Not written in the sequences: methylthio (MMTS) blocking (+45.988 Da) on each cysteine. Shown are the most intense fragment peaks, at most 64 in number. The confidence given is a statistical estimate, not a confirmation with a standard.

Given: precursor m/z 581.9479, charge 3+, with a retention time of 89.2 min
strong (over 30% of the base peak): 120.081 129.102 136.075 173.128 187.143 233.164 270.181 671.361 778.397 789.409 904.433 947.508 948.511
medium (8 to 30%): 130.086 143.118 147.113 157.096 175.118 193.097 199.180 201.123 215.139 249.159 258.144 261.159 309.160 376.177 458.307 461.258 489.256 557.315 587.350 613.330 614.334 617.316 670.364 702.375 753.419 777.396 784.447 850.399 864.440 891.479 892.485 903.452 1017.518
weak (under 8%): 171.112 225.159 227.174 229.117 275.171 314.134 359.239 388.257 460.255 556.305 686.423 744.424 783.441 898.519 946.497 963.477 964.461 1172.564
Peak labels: 147.11 (y1), 275.17 (y2), 388.26 (y3), 686.42 (y6), 964.46 (y8), 376.18 (b3), 489.26 (b4), 617.32 (b5), 309.16 (b5²⁺), 129.10 (y1-H2O), 130.09 (y1-NH3), 258.14 (y2-NH3), 556.31 (y5-NH3), 136.08 (immonium Y)
Suggested sequence: HTHIQYCELNAIQK 99%
Bond coverage: 8 of 13
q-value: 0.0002
Protein: ATP-dependent helicase FUN30 (FUN30, P31380)
Taxon: Saccharomyces cerevisiae

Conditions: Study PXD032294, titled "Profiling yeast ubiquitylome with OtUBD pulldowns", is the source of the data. The sample material stems from Saccharomyces cerevisiae. Recorded for this sample: material: whole cell lysate, affinity pulldown eluate; medium: YPD; time: mid-exponential phase. Digestion of the proteins employed trypsin. The spectra were recorded on Q Exactive.